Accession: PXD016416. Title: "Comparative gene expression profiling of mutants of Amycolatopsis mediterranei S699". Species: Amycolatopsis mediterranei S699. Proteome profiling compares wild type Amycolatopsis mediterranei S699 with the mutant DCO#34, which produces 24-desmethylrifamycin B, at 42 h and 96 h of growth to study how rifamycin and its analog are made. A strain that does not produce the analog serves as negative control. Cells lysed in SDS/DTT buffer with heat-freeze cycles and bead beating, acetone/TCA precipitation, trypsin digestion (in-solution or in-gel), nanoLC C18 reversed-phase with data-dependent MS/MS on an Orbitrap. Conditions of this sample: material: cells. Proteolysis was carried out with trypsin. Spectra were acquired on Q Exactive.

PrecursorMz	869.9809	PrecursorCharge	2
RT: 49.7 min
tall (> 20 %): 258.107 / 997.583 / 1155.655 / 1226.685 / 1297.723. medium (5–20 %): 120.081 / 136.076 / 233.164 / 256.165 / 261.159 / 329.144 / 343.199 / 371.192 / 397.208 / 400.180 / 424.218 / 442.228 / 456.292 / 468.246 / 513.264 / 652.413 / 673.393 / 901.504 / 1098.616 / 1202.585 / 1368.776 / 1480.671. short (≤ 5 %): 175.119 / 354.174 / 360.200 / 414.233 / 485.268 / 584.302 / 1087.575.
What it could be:
1) ADALAAAGTPTFPVPLAR - 0.99
PTMs: none | Molecular formula: C79H127N21O23 | Calculated mass: 1737.9414 Da | Mass error: +3.4 ppm | Intensity explained: 72% | Bonds covered: 10 of 17 | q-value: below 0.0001 | Source protein: Glycosyl transferase (RAM_38015, A0A9R0P4E5) | Protein positions: 25-42 | Taxon: Amycolatopsis mediterranei | Measured neutral mass: 1737.947 Da
Peak annotations: 997.58 [y(9)]; 1155.66 [y(11)]; 1297.72 [y(13)]; 258.11 [b(3)]; 1226.69 [y(12)]; 652.41 [y(6)]; 442.23 [b(5)]; 456.29 [y(4)]; 513.26 [b(6)]; 371.19 [b(4)]; 424.22 [b(5)-H2O]; 1098.62 [y(10)]; 256.17 [internal-ALA]; 343.20 [a(4)]; 120.08 [F immonium]; 584.30 [b(7)]; 175.12 [y(1)]; 485.27 [a(6)]; 414.23 [a(5)]